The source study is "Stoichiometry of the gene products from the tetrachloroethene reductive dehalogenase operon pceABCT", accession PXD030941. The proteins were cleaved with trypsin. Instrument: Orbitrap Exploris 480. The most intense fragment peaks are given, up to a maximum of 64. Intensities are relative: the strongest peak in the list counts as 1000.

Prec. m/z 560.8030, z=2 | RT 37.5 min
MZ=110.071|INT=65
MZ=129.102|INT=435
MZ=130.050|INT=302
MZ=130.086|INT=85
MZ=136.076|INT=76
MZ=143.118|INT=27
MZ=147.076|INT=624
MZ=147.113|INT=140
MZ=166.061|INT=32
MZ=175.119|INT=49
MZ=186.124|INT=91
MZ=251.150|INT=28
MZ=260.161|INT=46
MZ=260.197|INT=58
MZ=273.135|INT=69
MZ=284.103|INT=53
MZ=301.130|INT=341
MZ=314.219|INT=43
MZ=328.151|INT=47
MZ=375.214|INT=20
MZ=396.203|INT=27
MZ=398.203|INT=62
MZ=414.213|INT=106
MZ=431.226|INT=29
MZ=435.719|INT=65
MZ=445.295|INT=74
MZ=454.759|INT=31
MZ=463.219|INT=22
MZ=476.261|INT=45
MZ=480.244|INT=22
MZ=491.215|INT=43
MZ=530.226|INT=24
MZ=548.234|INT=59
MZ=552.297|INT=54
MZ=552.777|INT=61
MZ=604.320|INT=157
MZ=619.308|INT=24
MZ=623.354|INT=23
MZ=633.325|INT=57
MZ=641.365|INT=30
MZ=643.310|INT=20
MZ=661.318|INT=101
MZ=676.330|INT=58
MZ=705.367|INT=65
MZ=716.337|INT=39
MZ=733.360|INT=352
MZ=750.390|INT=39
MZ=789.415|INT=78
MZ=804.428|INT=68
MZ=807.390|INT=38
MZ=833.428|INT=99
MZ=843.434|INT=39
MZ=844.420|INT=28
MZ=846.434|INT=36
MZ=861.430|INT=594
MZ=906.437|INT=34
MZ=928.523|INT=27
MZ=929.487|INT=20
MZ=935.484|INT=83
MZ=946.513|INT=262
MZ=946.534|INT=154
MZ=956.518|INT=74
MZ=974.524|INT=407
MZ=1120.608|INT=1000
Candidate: GKKPTEYGIQ, 0.99
Mods: none
Monoisotopic mass: 1119.5924 Da
Explained intensity: 34%
Backbone bonds with an ion: 6 of 9
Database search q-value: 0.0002
Stretches of unproven order: G1-K2, P4-E6
Peak assignments: 147.076: y1+; 260.161: y2+; 480.244: y4+; 807.390: y7+; 935.484: y8+; 186.124: b2+; 314.219: b3+; 641.365: b6+; 804.428: b7+; 431.226: b8++; 974.524: b9+; 130.050: y1-NH3+; 463.219: y4-NH3+; 623.354: b6-H2O+; 843.434: b8-H2O+; 844.420: b8-NH3+; 956.518: b9-H2O+; 946.534: a9+; 552.297: precursor-NH3++; 328.151: internal PTE; 491.215: internal PTEY; 548.234: internal PTEYG; 661.318: internal PTEYGI; 136.076: imm(Y)